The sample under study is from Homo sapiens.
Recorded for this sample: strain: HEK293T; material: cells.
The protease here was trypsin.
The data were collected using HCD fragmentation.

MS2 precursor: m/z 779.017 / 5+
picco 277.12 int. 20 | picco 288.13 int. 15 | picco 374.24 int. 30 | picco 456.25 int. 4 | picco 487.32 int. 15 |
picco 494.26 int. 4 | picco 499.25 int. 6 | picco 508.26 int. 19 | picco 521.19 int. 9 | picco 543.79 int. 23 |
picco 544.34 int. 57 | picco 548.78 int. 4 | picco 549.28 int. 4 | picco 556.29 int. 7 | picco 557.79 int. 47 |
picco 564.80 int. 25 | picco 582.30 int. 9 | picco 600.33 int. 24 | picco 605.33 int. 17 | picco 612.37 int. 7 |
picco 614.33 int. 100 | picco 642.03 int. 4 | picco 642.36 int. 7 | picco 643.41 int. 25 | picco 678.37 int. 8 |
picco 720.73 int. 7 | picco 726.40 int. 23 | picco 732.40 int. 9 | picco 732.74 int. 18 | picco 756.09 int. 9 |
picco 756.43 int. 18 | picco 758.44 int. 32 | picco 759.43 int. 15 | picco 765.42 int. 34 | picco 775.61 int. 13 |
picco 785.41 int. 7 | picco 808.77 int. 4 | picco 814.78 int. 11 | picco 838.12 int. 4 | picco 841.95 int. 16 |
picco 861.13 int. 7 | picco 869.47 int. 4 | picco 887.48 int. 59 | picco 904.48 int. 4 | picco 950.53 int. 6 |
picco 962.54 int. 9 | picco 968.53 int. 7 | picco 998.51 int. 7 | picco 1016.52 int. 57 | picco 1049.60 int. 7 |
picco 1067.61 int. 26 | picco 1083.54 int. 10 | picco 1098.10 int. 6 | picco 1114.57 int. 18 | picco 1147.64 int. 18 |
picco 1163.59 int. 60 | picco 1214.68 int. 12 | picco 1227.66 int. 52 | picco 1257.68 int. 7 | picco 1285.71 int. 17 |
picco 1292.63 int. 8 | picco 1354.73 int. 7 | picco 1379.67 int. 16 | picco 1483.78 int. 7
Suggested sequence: REEKEETLVIPSTGIKLPSSVFASEFEEDVGLLNK, probability 0.90
Formula: C173H280N42O59; Monoisotopic mass: 3890.0201 Da; Share of listed intensity explained: 73%; From protein: Protein LTV1 homolog (LTV1, Q96GA3); Location: 93-127; Protein's organism: Homo sapiens; Observed mass: 3890.049 Da; Stretches of unproven order: R1-L8, P11-G14, K16-L17, P18-S20, F22-A23, L33-K35
Interpreted peaks:
picco 277.12 int. 20 internal EF | picco 288.13 int. 15 unknown | picco 374.24 int. 30 y3 | picco 456.25 int. 4 internal PSTGI | picco 487.32 int. 15 y4 |
picco 494.26 int. 4 unknown | picco 499.25 int. 6 b8-H2O 2+ | picco 508.26 int. 19 b8 2+ | picco 521.19 int. 9 internal FEED | picco 543.79 int. 23 unknown |
picco 544.34 int. 57 y5 | picco 548.78 int. 4 b9-H2O 2+ | picco 549.28 int. 4 b9-H2O 2+ isotope | picco 556.29 int. 7 unknown | picco 557.79 int. 47 b9 2+ |
picco 564.80 int. 25 unknown | picco 582.30 int. 9 y10 2+ | picco 600.33 int. 24 unknown | picco 605.33 int. 17 b10-H2O 2+ | picco 612.37 int. 7 unknown |
picco 614.33 int. 100 b10 2+ | picco 642.03 int. 4 b17 3+ | picco 642.36 int. 7 b17 3+ isotope | picco 643.41 int. 25 y6 | picco 678.37 int. 8 unknown |
picco 720.73 int. 7 unknown | picco 726.40 int. 23 unknown | picco 732.40 int. 9 b20 3+ | picco 732.74 int. 18 b20 3+ isotope | picco 756.09 int. 9 unknown |
picco 756.43 int. 18 unknown | picco 758.44 int. 32 y7 | picco 759.43 int. 15 unknown | picco 765.42 int. 34 b21 3+ | picco 775.61 int. 13 parent-NH3 5+ |
picco 785.41 int. 7 b14 2+ | picco 808.77 int. 4 unknown | picco 814.78 int. 11 unknown | picco 838.12 int. 4 b23 3+ | picco 841.95 int. 16 b15 2+ |
picco 861.13 int. 7 unknown | picco 869.47 int. 4 y8-H2O | picco 887.48 int. 59 y8 | picco 904.48 int. 4 unknown | picco 950.53 int. 6 unknown |
picco 962.54 int. 9 b17 2+ | picco 968.53 int. 7 unknown | picco 998.51 int. 7 y9-H2O | picco 1016.52 int. 57 y9 | picco 1049.60 int. 7 unknown |
picco 1067.61 int. 26 unknown | picco 1083.54 int. 10 b29 3+ | picco 1098.10 int. 6 b20 2+ | picco 1114.57 int. 18 b9 | picco 1147.64 int. 18 b21 2+ |
picco 1163.59 int. 60 y10 | picco 1214.68 int. 12 unknown | picco 1227.66 int. 52 b10 | picco 1257.68 int. 7 unknown | picco 1285.71 int. 17 unknown |
picco 1292.63 int. 8 y11 | picco 1354.73 int. 7 unknown | picco 1379.67 int. 16 y12 | picco 1483.78 int. 7 unknown